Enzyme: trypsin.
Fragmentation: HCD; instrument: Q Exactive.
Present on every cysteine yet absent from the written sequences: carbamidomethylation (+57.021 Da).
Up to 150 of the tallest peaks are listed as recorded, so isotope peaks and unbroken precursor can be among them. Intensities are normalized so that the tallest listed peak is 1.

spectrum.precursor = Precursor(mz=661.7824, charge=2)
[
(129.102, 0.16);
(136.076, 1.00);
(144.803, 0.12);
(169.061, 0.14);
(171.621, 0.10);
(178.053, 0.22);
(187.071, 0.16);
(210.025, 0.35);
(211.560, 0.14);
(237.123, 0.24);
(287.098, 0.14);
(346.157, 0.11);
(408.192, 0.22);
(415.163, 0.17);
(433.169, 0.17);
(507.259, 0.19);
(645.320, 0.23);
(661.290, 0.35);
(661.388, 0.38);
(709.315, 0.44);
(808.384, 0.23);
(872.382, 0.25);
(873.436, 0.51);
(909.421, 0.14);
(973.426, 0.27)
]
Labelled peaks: 408.192 [y3], 507.259 [y4], 709.315 [y6], 872.382 [y7], 973.426 [y8], 187.071 [b2], 129.102 [y1-18], 645.320 [y6-64], 346.157 [y6-18^2], 808.384 [y7-64], 169.061 [b2-18], 433.169 [b4-18], 136.076 [Y immonium]
Top hit: EGYTYSDVNM[Oxidation]K
Assignment confidence: almost certain
Alternatives: -
PTMs: oxidation on M10; Error: +0.5 ppm; Bond coverage: 6 of 10; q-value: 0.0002; Measured neutral mass: 1321.550 Da; Residues the ladder does not order: E1-G2, S6-D7, N9-K11